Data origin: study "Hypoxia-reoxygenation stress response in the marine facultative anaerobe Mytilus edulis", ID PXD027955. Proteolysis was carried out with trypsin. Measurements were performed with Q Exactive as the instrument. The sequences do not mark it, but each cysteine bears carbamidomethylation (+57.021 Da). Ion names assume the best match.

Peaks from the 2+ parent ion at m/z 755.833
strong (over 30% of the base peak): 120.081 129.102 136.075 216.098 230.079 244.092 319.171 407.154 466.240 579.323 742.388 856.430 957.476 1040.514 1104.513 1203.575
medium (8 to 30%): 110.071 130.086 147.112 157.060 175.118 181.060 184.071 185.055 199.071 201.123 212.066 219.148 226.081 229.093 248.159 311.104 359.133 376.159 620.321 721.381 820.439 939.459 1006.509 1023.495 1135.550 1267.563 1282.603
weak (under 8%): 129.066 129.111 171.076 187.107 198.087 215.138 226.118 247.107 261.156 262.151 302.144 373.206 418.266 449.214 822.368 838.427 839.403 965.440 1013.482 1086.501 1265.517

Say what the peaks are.
mz,ion
175.118,y1 +R
262.151,y2 +S
319.171,y3 +G
466.240,y4 +F
579.323,y5 +L
742.388,y6 +Y
856.430,y7 +N
957.476,y8 +T
1104.513,y9 +M[+15.9949]
1267.563,y10 +Y
244.092,b2 +NE
407.154,b3 +Y
302.144,y3-NH3
449.214,y4-NH3
839.403,y7-NH3
939.459,y8-H2O
1040.514,y9-CH4SO
1086.501,y9-H2O
1203.575,y10-CH4SO
226.081,b2-H2O
216.098,a2
311.104,internal YM[+15.9949]
120.081,Imm-F
136.075,Imm-Y

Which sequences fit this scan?
NEYM[+15.9949]TNYLFGSR [99%]

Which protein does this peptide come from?
RP-S2 (MEDL_49016, A0A8S3TYX1), residues 111 to 122.

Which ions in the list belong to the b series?
b2 and b3.

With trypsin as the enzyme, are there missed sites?
No.

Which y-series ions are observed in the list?
y1, y2, y3, y4, y5, y6, y7, y8, y9 and y10.